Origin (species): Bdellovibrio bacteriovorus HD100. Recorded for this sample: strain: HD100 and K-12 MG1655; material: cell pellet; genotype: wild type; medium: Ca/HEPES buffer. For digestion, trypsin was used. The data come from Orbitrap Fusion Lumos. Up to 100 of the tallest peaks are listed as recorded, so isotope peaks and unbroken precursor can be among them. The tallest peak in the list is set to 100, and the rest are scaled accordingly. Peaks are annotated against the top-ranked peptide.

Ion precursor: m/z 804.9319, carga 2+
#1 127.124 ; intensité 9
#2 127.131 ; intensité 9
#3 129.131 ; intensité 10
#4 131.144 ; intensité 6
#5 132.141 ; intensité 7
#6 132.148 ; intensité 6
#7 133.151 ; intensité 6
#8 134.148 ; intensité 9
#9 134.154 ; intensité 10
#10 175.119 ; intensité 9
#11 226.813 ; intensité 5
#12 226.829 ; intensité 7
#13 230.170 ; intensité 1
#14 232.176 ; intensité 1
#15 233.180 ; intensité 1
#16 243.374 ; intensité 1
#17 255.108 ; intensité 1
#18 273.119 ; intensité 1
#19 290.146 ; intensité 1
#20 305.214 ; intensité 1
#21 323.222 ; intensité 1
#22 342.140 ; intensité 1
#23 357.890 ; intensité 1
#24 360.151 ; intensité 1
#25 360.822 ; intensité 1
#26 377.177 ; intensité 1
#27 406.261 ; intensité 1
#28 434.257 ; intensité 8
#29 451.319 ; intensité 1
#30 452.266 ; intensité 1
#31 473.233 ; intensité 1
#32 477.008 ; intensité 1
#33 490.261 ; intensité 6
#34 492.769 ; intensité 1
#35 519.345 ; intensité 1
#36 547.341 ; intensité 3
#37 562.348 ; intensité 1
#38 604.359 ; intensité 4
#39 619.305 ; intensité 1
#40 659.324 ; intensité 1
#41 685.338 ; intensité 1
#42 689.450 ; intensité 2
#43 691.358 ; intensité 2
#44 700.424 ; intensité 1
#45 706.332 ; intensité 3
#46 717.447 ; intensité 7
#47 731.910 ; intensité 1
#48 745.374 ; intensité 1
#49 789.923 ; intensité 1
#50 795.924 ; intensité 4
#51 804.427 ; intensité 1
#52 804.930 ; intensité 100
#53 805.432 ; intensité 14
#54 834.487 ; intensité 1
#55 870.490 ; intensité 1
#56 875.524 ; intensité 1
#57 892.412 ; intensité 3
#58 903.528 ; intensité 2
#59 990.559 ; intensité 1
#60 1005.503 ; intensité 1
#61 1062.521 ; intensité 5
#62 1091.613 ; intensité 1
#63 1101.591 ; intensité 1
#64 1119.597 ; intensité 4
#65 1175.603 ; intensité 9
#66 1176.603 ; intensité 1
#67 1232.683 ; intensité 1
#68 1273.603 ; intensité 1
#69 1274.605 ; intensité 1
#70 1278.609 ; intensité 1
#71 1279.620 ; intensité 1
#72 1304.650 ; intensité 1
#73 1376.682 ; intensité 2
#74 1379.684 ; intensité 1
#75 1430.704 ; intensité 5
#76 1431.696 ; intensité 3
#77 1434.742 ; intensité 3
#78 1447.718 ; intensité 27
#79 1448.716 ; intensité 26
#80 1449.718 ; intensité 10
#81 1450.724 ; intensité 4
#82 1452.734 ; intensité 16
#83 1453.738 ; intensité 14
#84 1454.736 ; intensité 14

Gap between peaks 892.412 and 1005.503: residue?
Peak-to-peak difference 113.091; matches leucine or isoleucine (L/I), residue mass 113.084.

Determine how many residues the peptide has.
Number of residues: 11.

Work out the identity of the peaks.
| m/z | ion |
|---|---|
| 127.124 | tag reporter |
| 127.131 | tag reporter |
| 129.131 | tag reporter |
| 131.144 | tag reporter |
| 132.141 | tag reporter |
| 132.148 | tag reporter |
| 133.151 | tag reporter |
| 134.148 | tag reporter |
| 134.154 | tag reporter |
| 175.119 | y1 |
| 273.119 | y2-NH3 |
| 290.146 | y2 |
| 305.214 | intact tag |
| 360.151 | y3-NH3 |
| 377.177 | y3 |
| 406.261 | a1 |
| 434.257 | b1 |
| 473.233 | y4-NH3 |
| 490.261 | y4 |
| 519.345 | a2 |
| 547.341 | b2 |
| 604.359 | b3 |
| 619.305 | y5 |
| 689.450 | a4 |
| 706.332 | y6 |
| 717.447 | b4 |
| 795.924 | p-H2O++ |
| 804.930 | p++ |
| 805.432 | p++ isotope |
| 875.524 | a5 |
| 892.412 | y7 |
| 903.528 | b5 |
| 990.559 | b6 |
| 1005.503 | y8 |
| 1062.521 | y9 |
| 1101.591 | b7-H2O |
| 1119.597 | b7 |
| 1175.603 | y10 |
| 1176.603 | y10 isotope |
| 1232.683 | b8 |
| 1434.742 | b10 |

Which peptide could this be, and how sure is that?
(tmtpro)-ELGLWSELSDR 99%

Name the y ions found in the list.
y1, y2, y3, y4, y5, y6, y7, y8, y9 and y10.

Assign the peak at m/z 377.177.
Ion y3 is the peak at m/z 377.177: the last 3 residues (SDR), charge 1+.

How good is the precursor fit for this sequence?
Taking 804.9313 as the calculated m/z, the error equals +0.8 ppm.

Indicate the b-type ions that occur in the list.
b1, b2, b3, b4, b5, b6, b7, b8 and b10.